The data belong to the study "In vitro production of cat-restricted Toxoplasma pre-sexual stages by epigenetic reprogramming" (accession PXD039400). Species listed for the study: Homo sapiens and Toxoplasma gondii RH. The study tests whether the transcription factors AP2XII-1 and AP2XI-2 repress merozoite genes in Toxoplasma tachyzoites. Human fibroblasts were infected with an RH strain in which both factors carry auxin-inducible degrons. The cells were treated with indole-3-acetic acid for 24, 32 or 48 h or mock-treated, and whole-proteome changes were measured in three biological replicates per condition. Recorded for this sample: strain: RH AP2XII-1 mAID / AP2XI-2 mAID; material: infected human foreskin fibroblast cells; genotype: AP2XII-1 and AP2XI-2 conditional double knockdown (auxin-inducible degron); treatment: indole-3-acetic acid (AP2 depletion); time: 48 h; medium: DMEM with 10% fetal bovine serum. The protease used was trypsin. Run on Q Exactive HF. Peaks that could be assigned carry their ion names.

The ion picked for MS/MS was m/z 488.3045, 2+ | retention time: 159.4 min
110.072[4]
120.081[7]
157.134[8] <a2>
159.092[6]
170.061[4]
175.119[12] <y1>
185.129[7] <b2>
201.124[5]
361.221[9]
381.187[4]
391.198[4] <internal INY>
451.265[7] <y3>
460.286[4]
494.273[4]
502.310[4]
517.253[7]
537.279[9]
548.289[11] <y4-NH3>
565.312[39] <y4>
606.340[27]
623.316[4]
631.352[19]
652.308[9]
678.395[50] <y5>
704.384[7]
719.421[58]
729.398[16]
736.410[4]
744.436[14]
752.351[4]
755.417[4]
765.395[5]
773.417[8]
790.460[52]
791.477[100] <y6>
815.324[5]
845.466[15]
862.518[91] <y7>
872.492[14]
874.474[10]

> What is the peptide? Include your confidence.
{"IALINYLR": 0.99}